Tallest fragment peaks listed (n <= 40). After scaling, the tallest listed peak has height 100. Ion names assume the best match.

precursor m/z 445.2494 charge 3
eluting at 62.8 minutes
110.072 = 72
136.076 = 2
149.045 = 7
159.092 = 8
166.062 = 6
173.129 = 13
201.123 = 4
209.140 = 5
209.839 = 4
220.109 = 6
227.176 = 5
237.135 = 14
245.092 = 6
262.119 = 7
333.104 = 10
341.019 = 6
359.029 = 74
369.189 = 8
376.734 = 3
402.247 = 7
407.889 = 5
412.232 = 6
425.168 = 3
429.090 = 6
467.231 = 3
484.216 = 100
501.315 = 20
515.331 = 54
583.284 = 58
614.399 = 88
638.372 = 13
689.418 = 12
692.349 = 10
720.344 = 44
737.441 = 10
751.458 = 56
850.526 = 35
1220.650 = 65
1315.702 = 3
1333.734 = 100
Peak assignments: 515.33 y_4 | 614.40 y_5 +V | 751.46 y_6 +H | 850.53 y_7 +V | 369.19 b_3 +RPD | 484.22 b_4 +D | 583.28 b_5 +V | 720.34 b_6 +H | 467.23 b_8^2 +VN | 237.14 b_2-17 | 692.35 a_6 | 1333.73 parent | 110.07 imm. H
Candidates:
  RPDDVHVNIRL | 0.99
Molecular formula: C57H96N20O17; Calculated mass: 1332.7262 Da; Precursor mass error: +0.1 ppm; Neutral mass: 1332.726 Da; Order not shown by the fragments: R1-D3, I9-L11

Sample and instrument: Taxon: Homo sapiens. Experimental condition: material: lung tumor tissue; clinical group: non-small cell lung carcinoma; extract: MHC class I immunoprecipitation (W6/32), eluted peptides. The peptides were analyzed without enzymatic digestion. The mass spectrometer used for acquisition was orbitrap.